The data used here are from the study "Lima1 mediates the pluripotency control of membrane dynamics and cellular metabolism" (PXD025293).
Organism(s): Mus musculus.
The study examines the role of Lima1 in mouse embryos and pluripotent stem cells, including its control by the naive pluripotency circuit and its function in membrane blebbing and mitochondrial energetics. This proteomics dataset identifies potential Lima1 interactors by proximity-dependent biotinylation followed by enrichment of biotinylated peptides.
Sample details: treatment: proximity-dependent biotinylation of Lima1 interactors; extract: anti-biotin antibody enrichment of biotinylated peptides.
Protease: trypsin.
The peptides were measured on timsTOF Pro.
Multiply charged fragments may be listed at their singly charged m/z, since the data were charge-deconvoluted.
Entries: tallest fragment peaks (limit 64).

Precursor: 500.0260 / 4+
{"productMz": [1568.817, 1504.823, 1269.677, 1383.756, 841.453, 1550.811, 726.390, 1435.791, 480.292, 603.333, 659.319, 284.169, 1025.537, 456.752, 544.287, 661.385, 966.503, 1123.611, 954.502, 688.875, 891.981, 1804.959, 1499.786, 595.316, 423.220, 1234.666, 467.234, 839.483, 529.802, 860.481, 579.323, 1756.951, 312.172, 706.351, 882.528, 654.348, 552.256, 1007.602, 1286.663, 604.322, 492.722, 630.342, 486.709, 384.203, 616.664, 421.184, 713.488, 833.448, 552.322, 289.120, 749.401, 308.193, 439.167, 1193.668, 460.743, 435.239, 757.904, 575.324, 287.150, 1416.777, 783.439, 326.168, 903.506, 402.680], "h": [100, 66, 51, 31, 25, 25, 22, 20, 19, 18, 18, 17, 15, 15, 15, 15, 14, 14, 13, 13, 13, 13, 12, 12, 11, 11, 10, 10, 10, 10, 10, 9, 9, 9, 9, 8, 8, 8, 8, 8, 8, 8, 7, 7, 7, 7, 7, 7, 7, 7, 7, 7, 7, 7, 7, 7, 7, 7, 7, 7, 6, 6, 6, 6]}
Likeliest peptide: LTTLADLFRPPIDLM[+15.9949]HK
Est. probability: 0.99
Mods: oxidation on M15
Chemical formula: C91H149N23O25S
Calculated mass: 1996.0816 Da
Error: -3.3 ppm
Cleavages seen: 10 of 16
From protein: UBX domain-containing protein 7 (Ubxn7, Q6P5G6)
Residues: 113-129
Organism: Mus musculus
Observed mass: 1996.075 Da
Fragment assignments: 284.169 (y(2)), 308.193 (internal PPI), 326.168 (internal PID), 423.220 (internal PPID), 435.239 (y(7)++), 480.292 (y(4)-CH4SO), 544.287 (y(4)), 595.316 (y(5)-CH4SO), 659.319 (y(5)), 661.385 (b(12)-NH3++), 749.401 (y(12)++), 841.453 (y(14)++), 891.981 (y(15)++), 966.503 (y(8)), 1269.677 (y(10)), 1435.791 (b(13)-H2O), 1504.823 (y(13)-CH4SO), 1550.811 (y(13)-H2O), 1568.817 (y(13))